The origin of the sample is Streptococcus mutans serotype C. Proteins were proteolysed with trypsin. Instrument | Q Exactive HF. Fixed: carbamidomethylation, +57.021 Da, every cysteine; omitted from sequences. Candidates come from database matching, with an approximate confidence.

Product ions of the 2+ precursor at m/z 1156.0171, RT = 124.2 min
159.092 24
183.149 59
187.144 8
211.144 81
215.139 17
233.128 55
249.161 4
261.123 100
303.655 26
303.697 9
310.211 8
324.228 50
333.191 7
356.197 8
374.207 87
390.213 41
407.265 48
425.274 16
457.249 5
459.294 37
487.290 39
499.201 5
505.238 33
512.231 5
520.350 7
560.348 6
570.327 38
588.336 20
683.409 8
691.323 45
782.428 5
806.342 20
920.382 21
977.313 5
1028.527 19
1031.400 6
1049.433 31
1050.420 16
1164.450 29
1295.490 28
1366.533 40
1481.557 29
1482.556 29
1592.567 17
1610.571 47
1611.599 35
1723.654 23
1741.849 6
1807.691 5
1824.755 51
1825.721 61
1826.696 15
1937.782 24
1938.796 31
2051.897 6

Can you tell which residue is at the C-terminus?
The residue is lysine (K).

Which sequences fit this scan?
YPIITIEDAMDENDWDGWK
Estimated probability: 99%
Other candidates: none close

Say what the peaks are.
{"imm. W": 159.09, "PI-28 internal": 183.15, "IT-28 internal": 187.14, "PI internal": 211.14, "IT internal": 215.14, "a2": 233.13, "b2": 261.12, "PII internal": 324.23, "y2": 333.19, "b3-18": 356.20, "b3": 374.21, "y3": 390.21, "PIIT internal": 425.27, "a4": 459.29, "b4": 487.29, "y4": 505.24, "b5-18": 570.33, "b5": 588.34, "b6-18": 683.41, "y5": 691.32, "y6": 806.34, "y7": 920.38, "y8": 1049.43, "y9": 1164.45, "y10": 1295.49, "y11": 1366.53, "y12": 1481.56, "y12 13C": 1482.56, "y15-17": 1807.69, "y15": 1824.76}

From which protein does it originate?
Enolase (eno, Q8DTS9), residues 283 to 301.

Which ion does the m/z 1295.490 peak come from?
m/z 1295.490 is assigned as y10, that is, the last 10 residues (MDENDWDGWK), charge 1+.

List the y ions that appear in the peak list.
y2, y3, y4, y5, y6, y7, y8, y9, y10, y11, y12 and y15.

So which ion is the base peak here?
Peak m/z 261.123 -> b2: the first 2 residues (YP), charge 1+.